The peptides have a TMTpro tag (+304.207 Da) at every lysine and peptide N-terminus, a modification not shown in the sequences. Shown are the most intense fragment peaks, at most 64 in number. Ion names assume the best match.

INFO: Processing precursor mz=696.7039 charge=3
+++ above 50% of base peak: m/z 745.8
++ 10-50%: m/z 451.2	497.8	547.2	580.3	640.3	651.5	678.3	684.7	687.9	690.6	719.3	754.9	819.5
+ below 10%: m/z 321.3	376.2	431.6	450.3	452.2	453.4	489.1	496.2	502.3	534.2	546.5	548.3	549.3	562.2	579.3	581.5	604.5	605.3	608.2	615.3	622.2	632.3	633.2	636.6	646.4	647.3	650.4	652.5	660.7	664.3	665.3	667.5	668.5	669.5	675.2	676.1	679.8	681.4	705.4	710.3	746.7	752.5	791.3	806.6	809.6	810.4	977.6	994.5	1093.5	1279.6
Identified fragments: 745.8 -> y11-H2O^2, 580.3 -> b2, 678.3 -> b3-NH3, 451.2 -> y1, 754.9 -> y11^2, 640.3 -> y9^2, 819.5 -> b12^2, 690.6 -> precursor-H2O^3, 497.8 -> b6^2, 809.6 -> b4, 581.5 -> b2 M+1, 791.3 -> b4-H2O, 994.5 -> b6, 1279.6 -> y9
Top candidate: FQDNNAEGDRVSK
Certainty: fairly high, 90%
Theoretical neutral mass: 2087.0893 Da; Mass error: +0.3 ppm; Intensity explained: 54%; Backbone bonds with an ion: 4 of 12; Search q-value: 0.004; From protein: MKIAA0225 protein (Nup205, Q6ZQG1); Residues: 1792-1804; Protein's organism: Mus musculus; Measured neutral mass: 2087.090 Da; Order taken from the database: F1-Q2, D3-N4, N5-A6, E7-S12

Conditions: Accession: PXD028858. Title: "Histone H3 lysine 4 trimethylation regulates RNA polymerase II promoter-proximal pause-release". The sample material stems from Mus musculus. Sample details: strain: E14 embryonic stem cells, DPY30-mAID; material: cells; extract: immunoprecipitate; mixed conditions: vehicle (DMSO) 0 h and auxin 8 h; anti-RNA polymerase II and IgG control pull-downs. Protein digestion was performed with trypsin. Measured on Orbitrap Fusion Lumos (CID). Fragment m/z values are accurate only to about 0.5.